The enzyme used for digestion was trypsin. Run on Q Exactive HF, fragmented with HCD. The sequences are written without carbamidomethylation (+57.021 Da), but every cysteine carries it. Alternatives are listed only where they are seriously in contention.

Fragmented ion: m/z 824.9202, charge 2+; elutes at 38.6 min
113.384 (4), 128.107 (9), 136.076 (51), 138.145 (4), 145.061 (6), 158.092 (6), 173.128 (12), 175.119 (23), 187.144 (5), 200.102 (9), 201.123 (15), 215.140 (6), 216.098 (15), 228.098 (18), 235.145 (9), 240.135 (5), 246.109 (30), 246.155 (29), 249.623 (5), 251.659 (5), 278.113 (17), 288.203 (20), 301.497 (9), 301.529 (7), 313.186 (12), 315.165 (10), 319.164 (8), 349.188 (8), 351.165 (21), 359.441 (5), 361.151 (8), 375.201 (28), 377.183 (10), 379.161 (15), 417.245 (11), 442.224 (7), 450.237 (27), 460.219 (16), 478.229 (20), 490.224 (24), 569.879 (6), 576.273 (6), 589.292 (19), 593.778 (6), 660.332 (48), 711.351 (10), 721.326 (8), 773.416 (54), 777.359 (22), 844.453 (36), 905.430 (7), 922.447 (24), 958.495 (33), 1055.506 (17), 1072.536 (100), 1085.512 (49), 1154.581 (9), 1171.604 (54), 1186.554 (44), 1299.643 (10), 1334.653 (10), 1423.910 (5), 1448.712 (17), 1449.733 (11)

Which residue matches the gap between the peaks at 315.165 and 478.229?
Taking the difference yields 163.064, in agreement with tyrosine (Y), residue mass 163.063.

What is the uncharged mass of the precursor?
By the relation M = (m/z − 1.00728) × 2, M is 1647.826 Da.

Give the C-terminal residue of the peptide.
Arginine, written R.

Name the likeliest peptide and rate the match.
VTGGYVNNALAVDEAR [99%]

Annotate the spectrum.
imm(Y) = 136.08, y1-NH3 = 158.09, a2 = 173.13, y1 = 175.12, b2 = 201.12, internal-TGG = 216.10, b3-H2O = 240.14, y2 = 246.16, internal-GGY = 278.11, b4 = 315.17, y3 = 375.20, internal-YVN = 377.18, internal-TGGY = 379.16, a5 = 450.24, b5-H2O = 460.22, b5 = 478.23, y4 = 490.22, y5 = 589.29, y6 = 660.33, y7 = 773.42, y8 = 844.45, y9 = 958.50, y10-NH3 = 1055.51, y10 = 1072.54, y11-NH3 = 1154.58, y11 = 1171.60, y12 = 1334.65, y14 = 1448.71

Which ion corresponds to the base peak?
That peak, m/z 1072.536, is y10: the last 10 residues (NNALAVDEAR), charge 1+.

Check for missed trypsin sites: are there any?
No missed cleavages.

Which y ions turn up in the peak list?
y1, y2, y3, y4, y5, y6, y7, y8, y9, y10, y11, y12 and y14.